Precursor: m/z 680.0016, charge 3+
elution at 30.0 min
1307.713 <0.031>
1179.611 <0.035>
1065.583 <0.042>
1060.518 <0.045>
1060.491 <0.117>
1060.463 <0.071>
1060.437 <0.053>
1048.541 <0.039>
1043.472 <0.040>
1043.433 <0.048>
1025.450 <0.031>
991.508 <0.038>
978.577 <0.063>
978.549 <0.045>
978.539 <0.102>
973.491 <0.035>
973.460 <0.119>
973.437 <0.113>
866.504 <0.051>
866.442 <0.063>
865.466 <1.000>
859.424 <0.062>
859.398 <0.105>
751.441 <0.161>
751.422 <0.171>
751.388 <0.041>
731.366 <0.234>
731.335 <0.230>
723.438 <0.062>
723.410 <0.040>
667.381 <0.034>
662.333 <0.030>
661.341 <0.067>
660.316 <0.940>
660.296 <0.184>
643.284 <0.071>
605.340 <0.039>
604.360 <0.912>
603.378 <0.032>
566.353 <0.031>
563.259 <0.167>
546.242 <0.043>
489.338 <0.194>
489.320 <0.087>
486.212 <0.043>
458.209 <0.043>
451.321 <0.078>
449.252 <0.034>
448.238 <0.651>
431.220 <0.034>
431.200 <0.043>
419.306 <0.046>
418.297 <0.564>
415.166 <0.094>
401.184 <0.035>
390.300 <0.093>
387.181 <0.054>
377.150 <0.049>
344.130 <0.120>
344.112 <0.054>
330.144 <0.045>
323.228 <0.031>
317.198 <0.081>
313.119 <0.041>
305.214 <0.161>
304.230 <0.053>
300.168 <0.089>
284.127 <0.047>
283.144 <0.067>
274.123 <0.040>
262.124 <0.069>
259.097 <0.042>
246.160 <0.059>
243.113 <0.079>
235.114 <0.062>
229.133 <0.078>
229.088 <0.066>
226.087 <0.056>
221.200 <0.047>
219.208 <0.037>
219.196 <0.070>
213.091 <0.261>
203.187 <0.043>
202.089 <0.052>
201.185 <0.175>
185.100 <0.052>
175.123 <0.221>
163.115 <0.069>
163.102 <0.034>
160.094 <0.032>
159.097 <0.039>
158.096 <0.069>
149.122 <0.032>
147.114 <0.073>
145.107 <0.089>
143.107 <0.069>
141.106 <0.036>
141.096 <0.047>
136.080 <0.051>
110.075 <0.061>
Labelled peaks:
229.13	y2-NH3+
246.16	y2+
274.12	MAA internal
300.17	y3-NH3+
305.21	intact tag
317.20	y3+
330.14	SNQ internal
344.13	PDM internal
390.30	a1+
415.17	APDM internal
418.30	b1+
431.20	y4-NH3+
448.24	y4+
489.34	b2+
546.24	y5-NH3+
563.26	y5+
604.36	b3+
643.28	y6-NH3+
660.32	y6+
723.44	a4+
751.42	b4+
859.40	y8+
865.47	b5+
973.46	y9+
978.55	b6+
1043.47	y10-NH3+
1048.54	b7-NH3+
1060.49	y10+
1065.58	b7+
1179.61	b8+
1307.71	b9+
Peptide: (itraq8)-IADFNLSNQAPDMAAR
Certainty: almost certain, 99%
Other candidates: none in contention
Modifications: an iTRAQ 8-plex tag on the N-terminus | Matched intensity: 57% | Backbone bonds with an ion: 14 of 15 | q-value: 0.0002 | Measured neutral mass: 2036.983 Da | Residues whose order the peaks leave open: A15-R16

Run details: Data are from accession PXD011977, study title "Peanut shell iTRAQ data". The sample was prepared from Arachis hypogaea. Sample conditions: run type: fraction series; material: shell; extract: high-pH reversed-phase peptide fraction; itraq channels: mixed treatment conditions. Protease for the digest: trypsin. Source instrument: TripleTOF 5600.